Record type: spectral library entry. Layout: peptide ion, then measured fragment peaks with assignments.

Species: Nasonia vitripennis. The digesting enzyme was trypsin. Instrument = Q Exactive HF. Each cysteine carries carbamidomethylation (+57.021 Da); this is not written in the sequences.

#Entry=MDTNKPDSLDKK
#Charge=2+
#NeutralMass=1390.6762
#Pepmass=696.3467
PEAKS
[104.053,52] = imm. M
[110.071,53]
[129.102,1000] = y_1-H2O
[130.086,119] = y_1-NH3
[147.112,221] = y_1
[175.119,152]
[215.110,67]
[226.118,196]
[233.164,41]
[243.145,140] = int NK
[244.126,43]
[247.074,165] = b_2
[253.093,451]
[261.157,41]
[275.208,475] = y_2
[303.214,133]
[321.176,42]
[327.165,41]
[348.122,56] = b_3
[366.177,446]
[375.201,60]
[408.242,43]
[435.217,142]
[444.152,53] = b_4-H2O
[444.212,42]
[453.204,39]
[462.163,51] = b_4
[522.306,47]
[528.224,62]
[549.245,52]
[550.280,64]
[572.344,41] = y_5-H2O
[573.309,188] = y_10(2+)
[590.348,162] = y_5
[631.331,71]
[632.307,64]
[640.313,50]
[643.351,50]
[656.321,141] = int PDSLDK
[664.859,142]
[665.817,45]
[668.286,163]
[678.287,163]
[679.261,48]
[679.383,69]
[687.331,197] = prec-H2O(2+)
[687.837,199] = prec-NH3(2+)
[688.335,201] = prec-NH3(2+) isotope
[784.425,42] = y_7-H2O
[802.435,762] = y_7
[930.528,64] = y_8
[1044.572,44] = y_9
[1079.472,48]
[1099.509,79]
[1100.475,56]
[1117.477,318] = b_10
//
P(correct): 0.99

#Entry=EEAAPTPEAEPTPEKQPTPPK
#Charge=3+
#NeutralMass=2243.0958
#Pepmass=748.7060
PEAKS
[171.113,152] = y_3(2+)
[171.148,49]
[195.076,79]
[199.107,174] = int PT
[213.087,247]
[227.102,76] = int PE
[231.097,267] = a_2
[241.081,199] = b_2-H2O
[244.165,66] = y_2
[259.092,225] = b_2
[284.124,200]
[294.143,94]
[298.138,95] = int PEA
[312.118,788] = b_3-H2O
[312.155,358]
[330.128,283] = b_3
[330.166,227]
[341.218,464] = y_3
[355.160,91]
[383.155,127] = b_4-H2O
[383.224,73]
[399.189,43] = int TPEA
[401.165,99] = b_4
[401.237,43]
[411.222,108]
[425.205,59] = int PTPE
[427.181,200] = int PEAE
[429.235,107]
[430.229,610]
[501.268,86]
[511.290,84] = y_9(2+)
[539.317,85] = y_5
[549.287,99]
[602.317,53]
[607.271,85]
[610.338,52] = y_11(2+)
[615.319,53]
[625.277,172] = int PTPEAE
[710.377,44] = y_13(2+)
[710.876,67] = y_13(2+) isotope
[713.321,87]
[716.359,77]
[803.387,239]
[814.422,56] = y_15-H2O(2+)
[823.424,1000] = y_15(2+)
[873.947,145] = y_16(2+)
[878.944,79]
[904.436,429]
[913.463,131] = y_17-H2O(2+)
[922.475,946] = y_17(2+)
[957.997,154] = y_18(2+)
[993.508,127] = y_19(2+)
[1021.564,157] = y_9
[1049.489,78]
[1050.469,60]
[1067.498,636]
[1166.569,265]
[1219.666,466] = y_11
[1265.633,50]
[1305.633,71]
[1348.704,65] = y_12
[1419.750,44] = y_13
[1503.733,83]
[1645.826,65] = y_15
//
P(correct): 0.99

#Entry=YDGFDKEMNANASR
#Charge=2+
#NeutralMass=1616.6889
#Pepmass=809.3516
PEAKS
[120.081,156] = imm. F
[129.102,521]
[136.076,265] = imm. Y
[147.111,121]
[175.119,250] = y_1
[204.134,142]
[225.098,132]
[226.116,102]
[244.127,149] = int DK
[251.100,112] = a_2
[262.146,110]
[275.168,107]
[279.097,251] = b_2
[302.506,91]
[320.119,103]
[336.118,331] = b_3
[365.192,265]
[389.206,93]
[435.144,100]
[447.232,148] = y_4
[452.219,124]
[455.190,198]
[460.241,100]
[510.749,247] = y_9(2+)
[518.268,217] = y_5
[568.259,159] = y_10(2+)
[598.216,179] = b_5
[632.311,350] = y_6
[633.299,112]
[641.784,116]
[661.782,98]
[663.336,173]
[663.827,139]
[670.306,993] = y_12(2+)
[687.836,109]
[694.312,106]
[695.331,291]
[726.307,130] = b_6
[727.818,313] = y_13(2+)
[729.677,97]
[744.357,125]
[752.347,94]
[759.366,98]
[763.351,855] = y_7
[768.391,156]
[769.828,93]
[776.903,208]
[791.384,172]
[791.844,97]
[799.899,176]
[800.352,449] = prec-H2O(2+)
[837.329,94]
[855.349,196] = b_7
[892.393,1000] = y_8
[894.381,88]
[909.412,89]
[1020.488,391] = y_9
[1101.578,141]
[1108.522,117]
[1135.516,497] = y_10
[1165.565,213]
[1188.565,97]
[1252.593,203]
[1339.584,114]
//
P(correct): 0.99

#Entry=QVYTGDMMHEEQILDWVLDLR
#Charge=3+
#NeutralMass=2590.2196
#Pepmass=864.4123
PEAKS
[182.129,249]
[183.113,409]
[200.139,772] = a_2
[210.123,209] = b_2-H2O
[228.134,278] = b_2
[230.077,233]
[237.122,96]
[266.149,86]
[288.202,1000] = y_2
[310.176,129]
[329.145,314]
[365.218,196]
[373.185,91] = b_3-H2O
[374.169,90] = b_3-NH3
[403.227,200] = y_3
[458.187,379]
[475.219,102] = b_4-NH3
[516.312,275] = y_4
[521.267,90]
[557.255,169]
[615.383,322] = y_5
[646.287,117] = b_6-H2O
[652.253,105] = b_11-H2O(2+)
[681.346,109]
[716.284,292] = b_12-H2O(2+)
[717.278,110]
[745.420,139]
[772.821,88] = b_13-H2O(2+)
[773.325,104] = b_13-NH3(2+)
[801.461,605] = y_6
[810.384,119]
[822.392,112]
[833.435,121] = y_13(2+)
[872.440,101]
[887.378,97] = b_15-NH3(2+)
[908.354,107] = b_8-H2O
[916.487,780] = y_7
[939.431,248]
[985.542,124]
[1019.023,353]
[1029.572,741] = y_8
[1031.567,102]
[1050.503,141] = y_17(2+)
[1052.508,303]
[1073.598,131]
[1101.023,166] = y_18(2+)
[1102.013,99]
[1142.653,269] = y_9
[1165.597,151]
[1174.523,97]
[1182.556,446] = y_19(2+)
[1222.443,93]
[1270.716,138] = y_10
[1271.700,96]
[1304.492,147] = b_11-NH3
[1328.644,93]
[1385.680,264]
[1399.755,213] = y_11
[1400.778,133]
[1432.547,238] = b_12-NH3
[1528.794,193] = y_12
[1545.632,108] = b_13-NH3
[1563.635,95]
[1665.874,112] = y_13
//
P(correct): 0.99

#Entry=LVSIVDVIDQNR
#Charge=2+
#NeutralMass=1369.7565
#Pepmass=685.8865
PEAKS
[110.072,41]
[120.081,149]
[129.102,100]
[136.075,193]
[147.112,100]
[157.133,144]
[173.128,238] = int SI-CO
[175.119,149] = y_1
[185.056,92]
[185.128,89]
[185.164,693] = a_2
[187.108,49] = int VS
[201.123,197] = int SI
[202.082,71]
[203.066,73]
[213.159,426] = b_2
[231.061,168]
[235.116,54]
[262.140,43]
[282.180,345] = b_3-H2O
[299.097,49]
[299.139,52]
[300.191,318] = b_3
[316.124,44]
[322.186,39]
[367.269,77]
[379.208,315]
[385.280,52] = a_4
[395.264,151] = b_4-H2O
[413.274,72] = b_4
[414.124,60]
[415.212,52]
[417.219,227] = y_3
[484.131,42]
[492.291,128]
[496.274,50]
[511.141,50]
[512.126,50]
[529.151,116]
[532.247,205] = y_4
[546.174,84]
[579.324,397]
[600.224,64]
[628.213,65]
[645.247,42]
[645.339,257]
[646.333,50]
[724.852,52]
[726.391,1000] = y_6-H2O
[744.399,248] = y_6
[773.386,81]
[825.460,247]
[859.425,611] = y_7
[922.474,43]
[939.502,160]
[941.481,45]
[958.493,675] = y_8
[960.488,44]
[1051.534,44]
[1053.549,79]
[1071.586,118] = y_9
[1072.568,50]
[1140.575,56]
[1158.609,605] = y_10
//
P(correct): 0.99